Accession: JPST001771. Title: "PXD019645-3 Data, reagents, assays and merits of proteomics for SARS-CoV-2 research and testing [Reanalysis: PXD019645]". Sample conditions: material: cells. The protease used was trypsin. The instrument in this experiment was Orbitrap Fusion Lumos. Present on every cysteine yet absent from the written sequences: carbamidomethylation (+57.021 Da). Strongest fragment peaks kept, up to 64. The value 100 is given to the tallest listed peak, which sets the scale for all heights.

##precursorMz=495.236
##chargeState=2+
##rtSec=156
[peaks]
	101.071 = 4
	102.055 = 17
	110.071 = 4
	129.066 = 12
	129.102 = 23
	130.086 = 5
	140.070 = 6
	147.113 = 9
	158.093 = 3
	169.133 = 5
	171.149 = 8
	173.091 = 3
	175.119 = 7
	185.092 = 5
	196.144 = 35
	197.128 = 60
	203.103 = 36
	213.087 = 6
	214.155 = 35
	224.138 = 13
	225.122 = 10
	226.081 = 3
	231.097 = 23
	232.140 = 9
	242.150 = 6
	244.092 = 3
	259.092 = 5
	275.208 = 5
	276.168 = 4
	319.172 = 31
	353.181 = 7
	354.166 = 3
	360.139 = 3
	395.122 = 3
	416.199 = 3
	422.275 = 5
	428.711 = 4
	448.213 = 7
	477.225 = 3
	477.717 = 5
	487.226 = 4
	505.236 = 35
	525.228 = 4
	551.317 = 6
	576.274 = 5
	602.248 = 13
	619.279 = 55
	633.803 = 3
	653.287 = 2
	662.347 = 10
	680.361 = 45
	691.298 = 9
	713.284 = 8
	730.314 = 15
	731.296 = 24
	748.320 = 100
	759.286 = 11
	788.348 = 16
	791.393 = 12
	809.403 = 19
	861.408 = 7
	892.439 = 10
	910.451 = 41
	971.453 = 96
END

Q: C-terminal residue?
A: Arginine (R)

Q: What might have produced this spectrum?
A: QIENGESGR
Confidence in the match: 99%

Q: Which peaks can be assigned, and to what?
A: 101.071 a(1); 102.055 immonium E; 158.093 y(1)-NH3; 175.119 y(1); 214.155 a(2); 224.138 b(2)-H2O; 225.122 b(2)-NH3; 232.140 y(2); 242.150 b(2); 319.172 y(3); 353.181 b(3)-H2O; 354.166 b(3)-NH3; 448.213 y(4); 487.226 y(5)-H2O; 505.236 y(5); 525.228 b(5)-NH3; 602.248 y(6)-NH3; 619.279 y(6); 653.287 b(6)-H2O; 730.314 y(7)-H2O; 731.296 y(7)-NH3; 748.320 y(7); 861.408 y(8)